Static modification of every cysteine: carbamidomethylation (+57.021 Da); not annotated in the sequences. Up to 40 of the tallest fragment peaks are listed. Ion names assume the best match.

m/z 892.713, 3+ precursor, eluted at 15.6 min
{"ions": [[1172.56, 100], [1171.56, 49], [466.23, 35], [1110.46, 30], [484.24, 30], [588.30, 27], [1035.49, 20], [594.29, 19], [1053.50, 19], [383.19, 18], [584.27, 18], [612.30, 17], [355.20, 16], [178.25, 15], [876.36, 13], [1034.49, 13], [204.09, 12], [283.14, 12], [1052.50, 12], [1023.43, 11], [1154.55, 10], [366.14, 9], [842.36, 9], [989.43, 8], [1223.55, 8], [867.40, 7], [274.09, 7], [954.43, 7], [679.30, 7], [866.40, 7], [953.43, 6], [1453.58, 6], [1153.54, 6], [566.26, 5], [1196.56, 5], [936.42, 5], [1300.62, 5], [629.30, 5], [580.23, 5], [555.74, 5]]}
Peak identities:
b3	283.14
y9^2+	555.74
b5	580.23
y5	629.30
b6	679.30
b7	842.36
y7	876.36
b8	989.43
y8	1023.43
y9	1110.46
y10	1223.55
b12	1453.58
Likeliest peptide: PANHCVYFYGDEISFSCHETSR
Certainty: 0.90
PTMs: only the fixed ones; Molecular formula: C116H162N32O38S2; Theoretical neutral mass: 2675.1169 Da; Explained intensity: 19%; Protein match: C4b-binding protein alpha chain (C4BPA, P04003); Position in protein: 383-404; Taxon: Homo sapiens; Precursor neutral mass: 2675.117 Da; Residues the ladder does not order: P1-N3, H4-C5, Y9-E12, S16-C17, H18-R22

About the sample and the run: Taxonomy: Homo sapiens. Conditions of this sample: material: blood plasma IgG; clinical group: healthy control. Cleaved with trypsin. MS instrument: Orbitrap Fusion Lumos | fragmentation: HCD.